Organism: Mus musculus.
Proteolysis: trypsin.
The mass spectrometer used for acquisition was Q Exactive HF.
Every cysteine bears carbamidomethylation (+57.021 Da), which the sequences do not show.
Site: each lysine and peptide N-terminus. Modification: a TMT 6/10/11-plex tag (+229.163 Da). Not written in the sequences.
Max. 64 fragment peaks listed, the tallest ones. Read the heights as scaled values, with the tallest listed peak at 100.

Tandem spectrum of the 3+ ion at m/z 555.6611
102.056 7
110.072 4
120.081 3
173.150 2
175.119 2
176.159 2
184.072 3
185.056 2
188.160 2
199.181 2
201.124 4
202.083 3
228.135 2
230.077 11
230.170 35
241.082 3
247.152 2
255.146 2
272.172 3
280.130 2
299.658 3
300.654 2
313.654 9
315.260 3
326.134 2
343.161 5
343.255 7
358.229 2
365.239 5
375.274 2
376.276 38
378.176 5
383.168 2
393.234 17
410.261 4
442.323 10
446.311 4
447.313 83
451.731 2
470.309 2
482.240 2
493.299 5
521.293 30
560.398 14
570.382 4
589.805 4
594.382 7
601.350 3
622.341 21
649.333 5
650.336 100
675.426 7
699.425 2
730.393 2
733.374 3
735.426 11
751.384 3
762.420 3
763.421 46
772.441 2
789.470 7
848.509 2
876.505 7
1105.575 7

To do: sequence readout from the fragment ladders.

The uncharged mass of the precursor at m/z 555.6611 (3+) is 1663.961 Da.

With water plus a proton (19.018) as the starting point, the y ladder from the C-terminus reads:
y1 376.276: +357.258 = K(+229.16)
y2 447.313: +71.037 = A
y3 560.398: +113.085 = L/I
y4 675.426: +115.028 = D
y5 789.470: +114.044 = N
Delta mass, final y ion to intact peptide (MH+): 875.50 = a gap, left open

The b ions, taken from the N-terminus, build up from a proton (1.007):
b1 393.234: +392.227 = Y with the terminal +229.16
b2 521.293: +128.059 = Q
b3 650.336: +129.043 = E
b4 763.421: +113.085 = L/I
b5 876.505: +113.084 = L/I
b7 1105.575: +229.070 = perhaps D + N (order unknown)
Remainder from the last b ion to MH+ minus water: 541.38 = a gap, left open

The spectrum matches YQELINDIAK, whose calculated mass is 1663.955 Da. Telling L from I takes more than these masses.

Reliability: confident, 99%
Interpreted peaks: 376.28: y1 | 447.31: y2 | 560.40: y3 | 675.43: y4 | 789.47: y5 | 393.23: b1 | 521.29: b2 | 650.34: b3 | 763.42: b4 | 876.51: b5 | 1105.58: b7 | 772.44: y5-NH3 | 365.24: a1 | 493.30: a2 | 622.34: a3 | 735.43: a4 | 848.51: a5 | 202.08: int ND-CO | 228.14: int IN | 230.08: int ND | 343.16: int IND | 102.06: immonium E | 230.17: tag ion